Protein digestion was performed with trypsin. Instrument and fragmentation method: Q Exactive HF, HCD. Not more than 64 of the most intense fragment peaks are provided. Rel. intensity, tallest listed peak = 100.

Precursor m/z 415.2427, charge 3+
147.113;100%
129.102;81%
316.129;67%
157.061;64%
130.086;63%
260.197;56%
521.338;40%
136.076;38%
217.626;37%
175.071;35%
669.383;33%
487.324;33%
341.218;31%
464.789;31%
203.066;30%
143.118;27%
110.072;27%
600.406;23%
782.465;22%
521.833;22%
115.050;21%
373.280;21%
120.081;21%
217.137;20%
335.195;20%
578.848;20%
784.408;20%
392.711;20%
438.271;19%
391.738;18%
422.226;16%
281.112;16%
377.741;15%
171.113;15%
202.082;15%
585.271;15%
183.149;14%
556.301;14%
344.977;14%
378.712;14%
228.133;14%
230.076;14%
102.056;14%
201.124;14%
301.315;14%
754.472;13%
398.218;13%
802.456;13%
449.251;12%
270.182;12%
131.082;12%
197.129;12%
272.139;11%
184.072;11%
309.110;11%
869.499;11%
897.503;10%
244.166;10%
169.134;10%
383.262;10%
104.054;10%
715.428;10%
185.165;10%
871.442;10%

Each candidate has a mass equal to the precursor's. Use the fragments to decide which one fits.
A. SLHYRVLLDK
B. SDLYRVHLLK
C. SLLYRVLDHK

B: SDLYRVHLLK. The matched b and y ions number 5 for A, 8 for B and 3 for C.

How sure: 99%
Peak labels: 147.113 y1; 129.102 y1-H2O; 130.086 y1-NH3; 260.197 y2; 136.076 imm Y; 175.071 a2; 464.789 y7^2; 203.066 b2; 110.072 imm H; 373.280 y3; 578.848 y9^2; 556.301 internal YRVH; 383.262 y6^2; 871.442 b7